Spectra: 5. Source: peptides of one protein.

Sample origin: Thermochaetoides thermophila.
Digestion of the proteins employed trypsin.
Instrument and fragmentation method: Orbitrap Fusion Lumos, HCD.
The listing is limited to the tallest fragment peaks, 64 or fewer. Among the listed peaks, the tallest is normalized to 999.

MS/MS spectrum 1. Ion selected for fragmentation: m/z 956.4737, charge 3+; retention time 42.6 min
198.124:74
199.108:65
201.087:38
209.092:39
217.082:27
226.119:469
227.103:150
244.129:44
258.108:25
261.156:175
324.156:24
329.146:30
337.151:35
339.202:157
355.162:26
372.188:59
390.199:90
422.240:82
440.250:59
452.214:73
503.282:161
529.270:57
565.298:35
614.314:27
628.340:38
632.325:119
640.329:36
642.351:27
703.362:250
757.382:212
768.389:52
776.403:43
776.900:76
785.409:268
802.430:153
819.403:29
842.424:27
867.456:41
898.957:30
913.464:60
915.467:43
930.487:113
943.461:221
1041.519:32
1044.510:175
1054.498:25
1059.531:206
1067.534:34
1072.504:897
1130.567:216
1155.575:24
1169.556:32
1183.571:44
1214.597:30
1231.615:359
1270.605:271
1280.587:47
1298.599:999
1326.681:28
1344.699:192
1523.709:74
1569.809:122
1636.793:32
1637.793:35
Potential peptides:
  DTVGRVEWEPEPQLTAEQVAELENK (prob. 0.99)
Annotation: 198.124 -> int. PQ-CO; 199.108 -> int. EP-CO; 201.087 -> int. AE; 209.092 -> int. EP-H2O; 217.082 -> b2; 226.119 -> int. PQ; 227.103 -> int. EP; 244.129 -> y2-NH3; 258.108 -> int. EQ; 261.156 -> y2; 324.156 -> int. PEP; 329.146 -> int. AEQ; 339.202 -> int. PQL; 355.162 -> b4-H2O; 372.188 -> y3-H2O; 390.199 -> y3; 440.250 -> int. PQLT; 452.214 -> int. PEPQ; 503.282 -> y4; 529.270 -> b5; 565.298 -> int. PEPQL; 614.314 -> y5-H2O; 628.340 -> b6; 632.325 -> y5; 640.329 -> int. PQLTAE; 703.362 -> y6; 757.382 -> b7; 776.403 -> y14-H2O^2; 776.900 -> y14-NH3^2; 785.409 -> y14^2; 802.430 -> y7; 913.464 -> y8-NH3; 915.467 -> a8; 930.487 -> y8; 943.461 -> b8; 1041.519 -> y9-H2O; 1044.510 -> a9; 1054.498 -> b9-H2O; 1059.531 -> y9; 1072.504 -> b9; 1130.567 -> y10; 1169.556 -> b10; 1214.597 -> y11-NH3; 1231.615 -> y11; 1270.605 -> a11; 1280.587 -> b11-H2O; 1298.599 -> b11; 1326.681 -> y12-H2O; 1344.699 -> y12; 1523.709 -> b13; 1569.809 -> y14; 1636.793 -> b14; 1637.793 -> b14 M+1

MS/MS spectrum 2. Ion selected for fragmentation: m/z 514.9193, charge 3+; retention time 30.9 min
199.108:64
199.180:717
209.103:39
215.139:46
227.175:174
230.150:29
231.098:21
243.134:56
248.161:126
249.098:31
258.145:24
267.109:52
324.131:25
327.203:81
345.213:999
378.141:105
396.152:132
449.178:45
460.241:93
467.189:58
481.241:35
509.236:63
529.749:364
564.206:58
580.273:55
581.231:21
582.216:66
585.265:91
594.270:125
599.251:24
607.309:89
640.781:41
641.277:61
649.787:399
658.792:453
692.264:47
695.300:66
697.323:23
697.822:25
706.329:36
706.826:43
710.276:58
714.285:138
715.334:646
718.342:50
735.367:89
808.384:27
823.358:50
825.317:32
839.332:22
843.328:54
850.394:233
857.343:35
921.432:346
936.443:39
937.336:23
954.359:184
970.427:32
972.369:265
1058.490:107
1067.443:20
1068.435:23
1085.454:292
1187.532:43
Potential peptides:
  LLEEHADQFDPTK (prob. 0.99)
Annotation: 199.108 -> int. PT; 199.180 -> a2; 209.103 -> int. HA; 215.139 -> int. LE-CO; 227.175 -> b2; 230.150 -> y2-H2O; 243.134 -> int. LE; 248.161 -> y2; 249.098 -> int. EH-H2O; 267.109 -> int. EH; 324.131 -> int. HAD; 327.203 -> y3-H2O; 345.213 -> y3; 378.141 -> int. EEH-H2O; 396.152 -> int. EEH; 460.241 -> y4; 467.189 -> int. EEHA; 509.236 -> int. LEEH; 529.749 -> y9^2; 585.265 -> y10-H2O^2; 594.270 -> y10^2; 607.309 -> y5; 649.787 -> y11-H2O^2; 658.792 -> y11^2; 706.329 -> y12-H2O^2; 706.826 -> y12-NH3^2; 715.334 -> y12^2; 718.342 -> y6-NH3; 735.367 -> y6; 808.384 -> b7; 850.394 -> y7; 921.432 -> y8; 936.443 -> b8; 1058.490 -> y9; 1187.532 -> y10

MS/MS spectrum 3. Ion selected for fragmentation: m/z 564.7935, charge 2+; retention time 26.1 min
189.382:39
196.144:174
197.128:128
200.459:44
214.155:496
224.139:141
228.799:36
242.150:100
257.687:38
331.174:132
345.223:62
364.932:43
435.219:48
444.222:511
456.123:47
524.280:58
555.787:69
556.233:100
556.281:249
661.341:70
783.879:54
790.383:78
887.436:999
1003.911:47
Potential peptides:
  QIPEHSVYR (prob. 0.99)
Annotation: 214.155 -> a2; 224.139 -> b2-H2O; 242.150 -> b2; 331.174 -> y5^2; 435.219 -> y7-H2O^2; 444.222 -> y7^2; 524.280 -> y4; 555.787 -> precursor-H2O^2; 556.281 -> precursor-NH3^2; 661.341 -> y5; 790.383 -> y6; 887.436 -> y7

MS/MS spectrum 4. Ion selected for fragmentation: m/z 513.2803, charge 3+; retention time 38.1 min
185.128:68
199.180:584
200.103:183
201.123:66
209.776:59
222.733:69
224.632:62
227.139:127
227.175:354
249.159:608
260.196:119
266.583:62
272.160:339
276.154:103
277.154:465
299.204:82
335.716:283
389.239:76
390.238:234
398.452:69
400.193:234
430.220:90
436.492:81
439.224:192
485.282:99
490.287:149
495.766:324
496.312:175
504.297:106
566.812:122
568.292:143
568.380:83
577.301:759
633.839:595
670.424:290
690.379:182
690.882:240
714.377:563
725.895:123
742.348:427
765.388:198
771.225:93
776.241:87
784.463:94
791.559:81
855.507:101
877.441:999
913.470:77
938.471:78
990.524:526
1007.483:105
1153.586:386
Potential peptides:
  SALLYLYHSTLEK (prob. 0.99)
Annotation: 185.128 -> int. AL; 199.180 -> int. LL-CO; 227.175 -> int. LL; 249.159 -> int. LY-CO; 272.160 -> b3; 276.154 -> y2; 277.154 -> int. LY; 389.239 -> y3; 390.238 -> int. LLY; 430.220 -> y7-H2O^2; 439.224 -> y7^2; 490.287 -> y4; 495.766 -> y8^2; 568.292 -> y9-H2O^2; 577.301 -> y9^2; 633.839 -> y10^2; 690.379 -> y11^2; 690.882 -> y11^2 M+1; 714.377 -> y6; 725.895 -> y12^2; 877.441 -> y7; 990.524 -> y8; 1153.586 -> y9

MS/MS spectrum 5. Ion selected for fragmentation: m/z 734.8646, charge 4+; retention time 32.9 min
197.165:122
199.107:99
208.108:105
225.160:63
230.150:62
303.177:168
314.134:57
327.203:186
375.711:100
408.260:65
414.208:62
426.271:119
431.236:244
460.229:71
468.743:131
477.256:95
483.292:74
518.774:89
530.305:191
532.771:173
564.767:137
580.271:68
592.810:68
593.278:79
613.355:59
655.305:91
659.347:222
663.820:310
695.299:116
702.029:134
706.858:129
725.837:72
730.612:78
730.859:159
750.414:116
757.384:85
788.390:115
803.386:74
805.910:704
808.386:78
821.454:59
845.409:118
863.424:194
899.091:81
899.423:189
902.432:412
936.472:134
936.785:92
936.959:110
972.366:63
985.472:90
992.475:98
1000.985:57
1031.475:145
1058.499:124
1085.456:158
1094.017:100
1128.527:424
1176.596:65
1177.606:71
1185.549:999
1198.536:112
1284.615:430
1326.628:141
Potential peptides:
  KLLEEHADQFDPTKVGPEGGEEVQGAR (prob. 0.99)
Annotation: 199.107 -> int. PT; 225.160 -> b2-NH3; 230.150 -> int. TK; 303.177 -> y3; 314.134 -> int. DPT; 327.203 -> int. PTK; 375.711 -> b6^2; 414.208 -> y4-NH3; 426.271 -> int. PTKV; 431.236 -> y4; 460.229 -> b8-NH3^2; 468.743 -> b8^2; 483.292 -> int. PTKVG; 530.305 -> y5; 532.771 -> b9^2; 564.767 -> y11^2; 593.278 -> y12^2; 613.355 -> b5; 655.305 -> b11-NH3^2; 659.347 -> y6; 663.820 -> b11^2; 706.858 -> y14^2; 730.612 -> precursor-NH3^4; 730.859 -> precursor-NH3^4 M+1; 750.414 -> b6; 757.384 -> y15^2; 788.390 -> y7; 805.910 -> y16^2; 821.454 -> b7; 845.409 -> y8; 863.424 -> y17^2; 899.091 -> y25^3; 899.423 -> y25^3 M+1; 902.432 -> y9; 936.472 -> b8; 936.785 -> y26^3; 936.959 -> y18^2; 992.475 -> y19-NH3^2; 1000.985 -> y19^2; 1031.475 -> y10; 1058.499 -> y20^2; 1094.017 -> y21^2; 1128.527 -> y11; 1185.549 -> y12; 1284.615 -> y13; 1326.628 -> b11

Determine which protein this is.
NADH-ubiquinone oxidoreductase-like protein (CTHT_0029890, G0S8H4, Chaetomium thermophilum).

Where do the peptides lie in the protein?
SALLYLYHSTLEK (47-59), QIPEHSVYR (62-70), KLLEEHADQFDPTKVGPEGGEEVQGAR (101-127), LLEEHADQFDPTK (102-114), DTVGRVEWEPEPQLTAEQVAELENK (189-213).

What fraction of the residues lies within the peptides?
74 of 261 residues, which is 28%.